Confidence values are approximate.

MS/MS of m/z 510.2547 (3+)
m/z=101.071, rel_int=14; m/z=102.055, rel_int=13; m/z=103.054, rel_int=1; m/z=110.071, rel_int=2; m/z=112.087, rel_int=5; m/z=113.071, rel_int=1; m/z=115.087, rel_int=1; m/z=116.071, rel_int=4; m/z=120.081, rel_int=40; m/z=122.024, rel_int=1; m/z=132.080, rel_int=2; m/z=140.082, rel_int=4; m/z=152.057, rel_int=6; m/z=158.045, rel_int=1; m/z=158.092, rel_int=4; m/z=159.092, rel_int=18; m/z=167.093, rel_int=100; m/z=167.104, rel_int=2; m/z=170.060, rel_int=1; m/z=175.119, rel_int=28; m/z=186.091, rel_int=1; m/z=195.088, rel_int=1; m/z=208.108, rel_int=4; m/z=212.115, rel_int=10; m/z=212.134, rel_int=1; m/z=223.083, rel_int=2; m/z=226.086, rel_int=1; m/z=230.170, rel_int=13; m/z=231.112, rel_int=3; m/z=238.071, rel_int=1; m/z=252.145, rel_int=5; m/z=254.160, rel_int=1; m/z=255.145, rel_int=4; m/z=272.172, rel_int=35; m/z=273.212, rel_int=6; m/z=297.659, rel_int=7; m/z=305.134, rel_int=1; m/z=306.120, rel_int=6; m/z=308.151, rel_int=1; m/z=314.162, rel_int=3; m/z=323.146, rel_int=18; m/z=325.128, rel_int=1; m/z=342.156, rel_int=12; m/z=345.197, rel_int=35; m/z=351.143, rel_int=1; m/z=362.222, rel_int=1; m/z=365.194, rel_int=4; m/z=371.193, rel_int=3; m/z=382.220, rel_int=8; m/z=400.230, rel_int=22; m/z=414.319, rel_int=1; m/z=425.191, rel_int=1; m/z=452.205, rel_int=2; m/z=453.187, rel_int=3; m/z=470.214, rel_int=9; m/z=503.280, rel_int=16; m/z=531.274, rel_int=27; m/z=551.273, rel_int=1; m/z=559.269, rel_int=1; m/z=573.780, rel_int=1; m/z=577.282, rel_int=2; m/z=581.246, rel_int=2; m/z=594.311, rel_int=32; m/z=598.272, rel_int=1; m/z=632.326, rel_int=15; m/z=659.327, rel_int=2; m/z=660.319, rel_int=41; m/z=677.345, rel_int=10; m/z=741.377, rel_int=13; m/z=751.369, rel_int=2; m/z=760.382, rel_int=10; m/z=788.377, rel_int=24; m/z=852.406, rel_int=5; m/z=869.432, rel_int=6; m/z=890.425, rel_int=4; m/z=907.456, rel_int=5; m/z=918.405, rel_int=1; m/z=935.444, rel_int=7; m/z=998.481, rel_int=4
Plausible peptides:
1. [+229.1629]-DWEQFH[+57.0215]QPR - 90%
Molecular formula: C66[13C]4H98N19[15N]O19
Matched intensity: 71%
Protein match: dCTP pyrophosphatase 1 (DCTPP1, Q9H773)
Location: 46-54
Measured neutral mass: 1527.742 Da
Annotation: [(175.119, "y1 +R"), (272.172, "y2 +P"), (400.230, "y3 +Q"), (594.311, "y4 +H[+57.0215]"), (297.659, "y4²⁺"), (741.377, "y5 +F"), (371.193, "y5²⁺"), (869.432, "y6 +Q"), (998.481, "y7 +E"), (345.197, "b1 +[+229.1629]-D"), (531.274, "b2 +W"), (660.319, "b3 +E"), (788.377, "b4 +Q"), (935.444, "b5 +F"), (158.092, "y1-NH3"), (254.160, "y2-H2O"), (255.145, "y2-NH3"), (382.220, "y3-H2O"), (577.282, "y4-NH3"), (852.406, "y6-NH3"), (503.280, "a2"), (632.326, "a3"), (760.382, "a4"), (907.456, "a5"), (314.162, "internal FH[+57.0215]-CO"), (323.146, "internal H[+57.0215]Q"), (342.156, "internal FH[+57.0215]"), (470.214, "internal QFH[+57.0215]"), (598.272, "internal QFH[+57.0215]Q"), (101.071, "imm. Q"), (102.055, "imm. E"), (110.071, "imm. H"), (112.087, "imm. R-NH3"), (120.081, "imm. F"), (159.092, "imm. W"), (230.170, "whole tag")]

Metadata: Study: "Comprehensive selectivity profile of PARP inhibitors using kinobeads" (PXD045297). This one is from Homo sapiens. Lysate mix (HEK293, K-562, placenta, HepG2) incubated with kinobeads and inhibitor dose series (30 uM start, 5-fold dilution); TMT labelled, no offline fractionation, Orbitrap LC-MS/MS. Sample details: material: lysate mix of HEK293, K-562, HepG2 cells and placenta; method: kinobeads pull-down, TMT labelled. The protein sample was treated with trypsin for digestion.